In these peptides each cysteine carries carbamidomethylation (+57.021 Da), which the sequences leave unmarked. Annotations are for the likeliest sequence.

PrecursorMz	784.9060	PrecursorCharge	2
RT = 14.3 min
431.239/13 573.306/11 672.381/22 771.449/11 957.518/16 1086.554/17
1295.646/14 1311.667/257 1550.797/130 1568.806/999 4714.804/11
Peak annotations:
| m/z | ion |
|---|---|
| 431.239 | y5+ |
| 573.306 | y7+ +AA |
| 672.381 | y8+ +V |
| 771.449 | y9+ +V |
| 957.518 | y11+ +GE |
| 1086.554 | y12+ +E |
| 1311.667 | y14+ +PQ |
| 1568.806 | parent+ |
Candidates:
- EKPQEGEVVAAGAGAR (confidence 0.90)
Modified residues: none | Precursor error: +1.3 ppm | Matched intensity: 90% | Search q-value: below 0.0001 | Protein match: Co-chaperonin GroES (groES, P0CB34) | Position in protein: 36-51 | Taxon: Brucella abortus | Measured neutral mass: 1567.797 Da | Order not fixed by the main ion series: E1-K2, P3-Q4, G6-E7, G12-R16

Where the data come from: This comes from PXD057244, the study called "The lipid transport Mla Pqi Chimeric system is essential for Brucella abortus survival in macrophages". Sample: Brucella abortus. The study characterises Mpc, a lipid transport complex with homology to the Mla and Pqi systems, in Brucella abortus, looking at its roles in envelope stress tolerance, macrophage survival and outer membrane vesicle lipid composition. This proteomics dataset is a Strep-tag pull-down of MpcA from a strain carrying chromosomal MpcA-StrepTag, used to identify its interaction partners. Experimental condition: material: cell lysate; extract: Strep-tag affinity pull-down of MpcA (MagStrep XT beads). Digestion protease: trypsin. Instrument | timsTOF Pro.